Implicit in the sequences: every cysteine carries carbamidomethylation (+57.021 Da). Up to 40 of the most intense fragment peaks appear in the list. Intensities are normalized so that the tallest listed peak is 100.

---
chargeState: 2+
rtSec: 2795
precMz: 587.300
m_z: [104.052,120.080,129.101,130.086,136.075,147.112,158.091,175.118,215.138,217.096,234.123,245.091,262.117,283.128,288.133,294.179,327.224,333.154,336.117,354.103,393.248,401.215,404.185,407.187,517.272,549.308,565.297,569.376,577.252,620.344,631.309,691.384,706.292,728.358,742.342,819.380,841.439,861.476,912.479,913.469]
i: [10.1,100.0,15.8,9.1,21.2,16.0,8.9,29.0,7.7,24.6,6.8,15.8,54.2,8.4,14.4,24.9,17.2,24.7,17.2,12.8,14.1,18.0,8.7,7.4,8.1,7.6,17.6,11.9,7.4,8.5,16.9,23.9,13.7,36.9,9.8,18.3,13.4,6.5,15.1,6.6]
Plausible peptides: {"FNALYGDVFK": "very high, 99%"}
Modified residues: none
Elemental formula: C57H80N12O15
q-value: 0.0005
Precursor neutral mass: 1172.585 Da
Stretches of unproven order: F1-N2, G6-D7
Matched peaks: F immonium = 120.080 | b2 = 262.117 | y6 = 728.358 | y2 = 294.179 | b3 = 333.154 | Y immonium = 136.075 | y5 = 565.297 | internal YGD = 336.117 | y1 = 147.112 | y1-H2O = 129.101 | b2-NH3 = 245.091 | y8 = 912.479 | y3 = 393.248 | y7 = 841.439 | y1-NH3 = 130.086 | a2 = 234.123

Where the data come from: Digestion: trypsin. Instrument | Q Exactive HF-X.